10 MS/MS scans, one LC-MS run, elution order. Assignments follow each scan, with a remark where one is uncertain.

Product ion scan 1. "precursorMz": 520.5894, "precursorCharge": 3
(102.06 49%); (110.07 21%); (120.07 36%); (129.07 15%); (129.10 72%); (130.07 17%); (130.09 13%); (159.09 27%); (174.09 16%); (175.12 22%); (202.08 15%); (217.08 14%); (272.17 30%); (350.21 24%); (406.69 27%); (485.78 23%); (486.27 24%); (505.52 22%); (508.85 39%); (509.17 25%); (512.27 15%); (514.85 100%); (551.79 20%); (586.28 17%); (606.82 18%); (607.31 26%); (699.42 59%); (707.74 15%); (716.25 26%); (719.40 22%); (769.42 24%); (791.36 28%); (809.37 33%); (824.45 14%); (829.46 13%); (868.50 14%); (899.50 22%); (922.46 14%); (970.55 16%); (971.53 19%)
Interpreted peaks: Imm-E (102.06); a2 (174.09); y1 (175.12); b2 (202.08); y6 2+ (350.21); y9 2+ (485.78); y9 2+ M+1 (486.27); y11-NH3 2+ (606.82); y6 (699.42); y8 (899.50); y9 (970.55)
Match: NSEQMAAEPDKIAR
Certainty: more likely than not, 75%

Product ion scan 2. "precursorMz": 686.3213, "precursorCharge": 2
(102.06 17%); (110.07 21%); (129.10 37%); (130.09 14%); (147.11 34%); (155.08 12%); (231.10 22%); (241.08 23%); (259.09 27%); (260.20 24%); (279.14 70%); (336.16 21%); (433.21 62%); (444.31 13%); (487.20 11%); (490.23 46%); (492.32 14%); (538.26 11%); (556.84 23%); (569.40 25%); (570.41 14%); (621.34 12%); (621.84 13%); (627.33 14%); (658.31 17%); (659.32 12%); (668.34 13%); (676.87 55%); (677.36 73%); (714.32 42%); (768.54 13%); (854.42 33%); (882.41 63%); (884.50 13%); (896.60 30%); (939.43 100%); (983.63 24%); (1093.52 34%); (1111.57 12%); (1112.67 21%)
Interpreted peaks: Imm-E (102.06); internal GP (155.08); internal EE-CO (231.10); internal EE-H2O (241.08); internal EE (259.09); y2 (279.14); y3 (336.16); y4 (433.21); y5 (490.23); b11-H2O 2+ (538.26); b6 (714.32); a8 (854.42); b8 (882.41); b9 (939.43); b11 (1093.52)
Match: RQEEGNPAGPGPY
Certainty: highly likely, 85%
Mods: none
Calculated monoisotopic mass: 1370.6215 Da
Intensity explained: 51%
Order taken from the database: R1-N6, P7-A8, P12-Y13

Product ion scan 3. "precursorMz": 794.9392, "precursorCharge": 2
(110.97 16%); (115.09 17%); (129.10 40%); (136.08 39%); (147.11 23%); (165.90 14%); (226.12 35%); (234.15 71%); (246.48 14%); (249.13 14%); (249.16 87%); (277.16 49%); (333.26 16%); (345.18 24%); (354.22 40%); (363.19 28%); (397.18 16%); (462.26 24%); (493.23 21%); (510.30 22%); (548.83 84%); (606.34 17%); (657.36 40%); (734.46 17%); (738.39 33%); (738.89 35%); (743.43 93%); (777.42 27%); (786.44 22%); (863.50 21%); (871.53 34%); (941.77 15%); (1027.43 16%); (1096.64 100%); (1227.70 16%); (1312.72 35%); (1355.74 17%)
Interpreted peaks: y1-H2O (129.10); Imm-Y (136.08); y1 (147.11); internal PQ (226.12); y2 (234.15); a2 (249.16); b2 (277.16); y3-H2O (345.18); internal PQK (354.22); y3 (363.19); y4 (462.26); b4 (493.23); y10 2+ (548.83); y11 2+ (606.34); y13 2+ (738.39); y13 2+ M+1 (738.89); y7 (743.43); y8 (871.53); y10 (1096.64); y12 (1312.72); b12 (1355.74)
Match: IYTDPQKPIAVESK
Certainty: almost certain, 99%
Mods: none
Calculated monoisotopic mass: 1587.8508 Da
Intensity explained: 75%
Order taken from the database: P5-Q6, P8-A10

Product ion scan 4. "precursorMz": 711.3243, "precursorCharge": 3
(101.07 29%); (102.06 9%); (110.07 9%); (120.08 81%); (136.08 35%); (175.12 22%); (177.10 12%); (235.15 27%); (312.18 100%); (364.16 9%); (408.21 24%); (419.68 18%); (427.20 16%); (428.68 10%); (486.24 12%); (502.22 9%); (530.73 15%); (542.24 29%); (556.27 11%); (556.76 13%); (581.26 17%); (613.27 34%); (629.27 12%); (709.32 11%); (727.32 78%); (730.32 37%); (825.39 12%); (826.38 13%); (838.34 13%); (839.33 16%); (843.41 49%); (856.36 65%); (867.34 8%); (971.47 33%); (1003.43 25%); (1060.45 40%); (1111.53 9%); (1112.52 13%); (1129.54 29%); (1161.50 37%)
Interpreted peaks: Imm-Q (101.07); Imm-E (102.06); Imm-H (110.07); Imm-F (120.08); Imm-Y (136.08); y1 (175.12); a2 (235.15); y2 (312.18); y6 2+ (364.16); y7-H2O 2+ (419.68); y3 (427.20); y7 2+ (428.68); b8 2+ (486.24); y8 2+ (502.22); y9 2+ (530.73); y4 (542.24); b10-H2O 2+ (556.27); b10-H2O 2+ M+1 (556.76); y10 2+ (581.26); y5 (613.27); b5 (629.27); y6 (727.32); b6 (730.32); b7-H2O (825.39); b7-NH3 (826.38); y7-H2O (838.34); y7-NH3 (839.33); b7 (843.41); y7 (856.36); b8 (971.47); y8 (1003.43); y9 (1060.45); b10-H2O (1111.53); b10-NH3 (1112.52); b10 (1129.54); y10 (1161.50)
Match: YVDHNTLQTGFENADDHR
Certainty: almost certain, 99%
Mods: none
Calculated monoisotopic mass: 2130.9355 Da
Intensity explained: 95%
Order taken from the database: Y1-N5

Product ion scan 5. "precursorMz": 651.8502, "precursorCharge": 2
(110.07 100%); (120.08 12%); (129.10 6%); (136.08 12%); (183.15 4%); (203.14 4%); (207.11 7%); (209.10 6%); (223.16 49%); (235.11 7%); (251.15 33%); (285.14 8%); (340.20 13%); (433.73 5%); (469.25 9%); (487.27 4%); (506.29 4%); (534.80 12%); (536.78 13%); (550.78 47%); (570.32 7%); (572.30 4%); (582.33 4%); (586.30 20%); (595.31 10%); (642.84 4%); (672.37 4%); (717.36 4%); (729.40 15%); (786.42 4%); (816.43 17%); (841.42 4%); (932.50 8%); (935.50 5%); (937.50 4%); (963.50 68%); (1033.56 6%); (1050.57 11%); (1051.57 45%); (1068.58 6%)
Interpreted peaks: Imm-H (110.07); Imm-F (120.08); Imm-Y (136.08); y2 (203.14); a2 (207.11); internal HA (209.10); b2 (235.11); internal FH (285.14); y3 (340.20); y4 (487.27); y9 2+ (506.29); y10 2+ (534.80); b10 2+ (550.78); y11 2+ (570.32); b11 2+ (586.30); parent-H2O 2+ (642.84); internal PKEAVF (672.37); b7 (717.36); y7 (786.42); b8 (816.43); b9 (963.50); y10-NH3 (1051.57); y10 (1068.58)
Match: YAGPKEAVFHAI
Certainty: almost certain, 99%
Mods: none
Calculated monoisotopic mass: 1301.6768 Da
Intensity explained: 69%
Order taken from the database: P4-K5, E6-A7

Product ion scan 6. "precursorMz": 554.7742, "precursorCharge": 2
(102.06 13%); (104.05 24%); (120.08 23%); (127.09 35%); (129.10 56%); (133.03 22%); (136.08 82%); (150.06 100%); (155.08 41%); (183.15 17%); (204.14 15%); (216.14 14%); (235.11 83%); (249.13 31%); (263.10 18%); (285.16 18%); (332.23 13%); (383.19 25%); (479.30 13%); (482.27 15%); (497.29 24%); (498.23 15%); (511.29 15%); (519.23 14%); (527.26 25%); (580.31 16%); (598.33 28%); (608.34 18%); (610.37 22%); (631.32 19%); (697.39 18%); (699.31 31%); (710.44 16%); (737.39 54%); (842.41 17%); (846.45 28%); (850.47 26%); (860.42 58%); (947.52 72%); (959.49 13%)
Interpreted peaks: Imm-E (102.06); Imm-M (104.05); Imm-F (120.08); y1 (150.06); a2 (235.11); y2 (249.13); b2 (263.10); internal PVGE (383.19); internal PVGEV (482.27); y6 (631.32); b8-H2O (842.41); y8 (846.45); b8 (860.42); b9 (959.49)
Match: DFSKPVGEVM
Certainty: more likely than not, 70%

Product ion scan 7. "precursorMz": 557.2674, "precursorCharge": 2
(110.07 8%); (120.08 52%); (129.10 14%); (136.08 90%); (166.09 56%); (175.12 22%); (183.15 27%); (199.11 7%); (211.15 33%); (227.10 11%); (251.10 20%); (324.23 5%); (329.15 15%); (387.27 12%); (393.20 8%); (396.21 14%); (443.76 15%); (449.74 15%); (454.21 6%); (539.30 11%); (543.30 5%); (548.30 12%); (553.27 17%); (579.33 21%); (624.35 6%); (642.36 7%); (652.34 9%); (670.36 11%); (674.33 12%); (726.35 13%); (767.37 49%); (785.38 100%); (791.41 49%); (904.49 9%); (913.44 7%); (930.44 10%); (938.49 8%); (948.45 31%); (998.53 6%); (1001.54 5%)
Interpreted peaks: Imm-F (120.08); Imm-Y (136.08); y1 (166.09); y2 (329.15); b4-H2O (454.21); b5-H2O (553.27); a6 (642.36); b6-H2O (652.34); b6 (670.36); b7-H2O (767.37); b7 (785.38); y7 (913.44); b8-H2O (930.44); b8 (948.45)
Match: EADRVVDYF
Certainty: almost certain, 99%
Mods: none
Calculated monoisotopic mass: 1112.5138 Da
Intensity explained: 55%
Order taken from the database: E1-A2, D3-V6

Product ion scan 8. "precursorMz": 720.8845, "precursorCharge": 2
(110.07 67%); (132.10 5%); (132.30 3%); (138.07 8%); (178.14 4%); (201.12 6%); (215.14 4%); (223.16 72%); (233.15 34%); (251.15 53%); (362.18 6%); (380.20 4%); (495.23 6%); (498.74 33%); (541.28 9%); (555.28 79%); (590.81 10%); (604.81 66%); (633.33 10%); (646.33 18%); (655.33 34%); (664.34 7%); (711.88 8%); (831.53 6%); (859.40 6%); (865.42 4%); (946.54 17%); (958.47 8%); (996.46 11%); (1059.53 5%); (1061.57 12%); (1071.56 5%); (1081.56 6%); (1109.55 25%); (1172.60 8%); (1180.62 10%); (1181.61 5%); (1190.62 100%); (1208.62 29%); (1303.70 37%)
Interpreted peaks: Imm-H (110.07); y1 (132.10); internal VT (201.12); y2-H2O (215.14); a2 (223.16); y2 (233.15); b2 (251.15); b3-H2O (362.18); b3 (380.20); b4 (495.23); b8 2+ (498.74); b9 2+ (555.28); b10 2+ (604.81); b11-H2O 2+ (646.33); b11 2+ (655.33); parent-H2O 2+ (711.88); b7 (865.42); y8 (946.54); b8 (996.46); y9 (1061.57); a9 (1081.56); b9 (1109.55); y10-H2O (1172.60); a10 (1180.62); y10 (1190.62); b10 (1208.62); y11 (1303.70)
Match: HIEDDRVMLVTL
Certainty: almost certain, 99%
Mods: none
Calculated monoisotopic mass: 1439.7442 Da
Intensity explained: 90%
Order taken from the database: D5-V7

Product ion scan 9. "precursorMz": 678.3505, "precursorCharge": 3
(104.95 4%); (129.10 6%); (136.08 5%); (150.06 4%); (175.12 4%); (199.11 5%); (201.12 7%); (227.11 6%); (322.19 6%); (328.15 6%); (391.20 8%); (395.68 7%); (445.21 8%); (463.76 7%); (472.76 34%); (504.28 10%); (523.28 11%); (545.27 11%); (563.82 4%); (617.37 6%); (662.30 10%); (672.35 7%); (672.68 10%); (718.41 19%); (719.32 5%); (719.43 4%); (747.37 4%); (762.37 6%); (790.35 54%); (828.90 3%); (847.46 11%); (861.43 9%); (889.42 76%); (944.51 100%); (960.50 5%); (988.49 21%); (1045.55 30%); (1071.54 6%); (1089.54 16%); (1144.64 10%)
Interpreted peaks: y1 (175.12); internal TP (199.11); internal VT (201.12); internal PE (227.11); internal TPE (328.15); y3 (391.20); b7 2+ (395.68); b8 2+ (445.21); y8-H2O 2+ (463.76); y8 2+ (472.76); y4 (504.28); y9 2+ (523.28); b10 2+ (545.27); y10-H2O 2+ (563.82); y5 (617.37); b5 (662.30); parent-H2O 3+ (672.35); parent-NH3 3+ (672.68); y6 (718.41); b6 (719.32); b7 (790.35); y7 (847.46); a8 (861.43); b8 (889.42); y8 (944.51); b9 (988.49); y9 (1045.55); b10 (1089.54); y10 (1144.64)
Match: NRFEDGAVVTPETLLSER
Certainty: almost certain, 99%
Mods: none
Calculated monoisotopic mass: 2032.0225 Da
Intensity explained: 91%
Order taken from the database: N1-D5, S16-E17

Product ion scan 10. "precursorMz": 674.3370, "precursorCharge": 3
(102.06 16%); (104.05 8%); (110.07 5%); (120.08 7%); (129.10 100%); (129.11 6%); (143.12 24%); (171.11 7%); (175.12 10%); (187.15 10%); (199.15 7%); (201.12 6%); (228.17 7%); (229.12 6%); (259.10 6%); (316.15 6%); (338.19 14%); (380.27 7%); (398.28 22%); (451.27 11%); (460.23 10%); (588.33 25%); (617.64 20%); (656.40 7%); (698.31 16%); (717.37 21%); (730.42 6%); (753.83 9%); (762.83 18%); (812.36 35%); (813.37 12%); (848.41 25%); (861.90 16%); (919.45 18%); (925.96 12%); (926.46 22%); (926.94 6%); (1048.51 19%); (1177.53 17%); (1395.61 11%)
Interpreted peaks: Imm-E (102.06); Imm-M (104.05); Imm-H (110.07); Imm-R (129.11); a2 (143.12); b2 (171.11); y1 (175.12); internal VV (199.15); internal VE-CO (201.12); internal VK (228.17); internal VE (229.12); internal EE (259.10); internal VES (316.15); y2 (338.19); b4-H2O (380.27); b4 (398.28); y3 (451.27); y7 2+ (460.23); y4 (588.33); y15 3+ (617.64); y11 2+ (698.31); y5 (717.37); y12-H2O 2+ (753.83); y12 2+ (762.83); y13 2+ (812.36); y6 (848.41); y14 2+ (861.90); y7 (919.45); y15 2+ (925.96); y15 2+ M+1 (926.46); y8 (1048.51); y9 (1177.53); y11 (1395.61)
Match: AVKVVESMEEAMEHIYR
Certainty: almost certain, 99%
Mods: none
Calculated monoisotopic mass: 2019.9758 Da
Intensity explained: 76%
Order taken from the database: A1-V2, S7-M8

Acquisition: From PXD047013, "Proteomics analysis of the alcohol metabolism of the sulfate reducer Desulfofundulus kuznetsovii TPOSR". The origin of the sample is Desulfofundulus sp. TPOSR. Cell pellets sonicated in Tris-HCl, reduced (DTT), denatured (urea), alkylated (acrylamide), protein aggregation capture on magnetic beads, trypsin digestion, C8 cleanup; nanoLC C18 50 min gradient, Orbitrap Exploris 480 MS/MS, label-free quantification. Recorded for this sample: strain: TPOSR (DSM 110707); genome: GCF_011393055.1; material: cells; treatment: methanol (20 mM) as electron donor; time: mid-exponential phase. The proteins had been digested by trypsin. Fragment spectra were generated by HCD and measured on Orbitrap Exploris 480.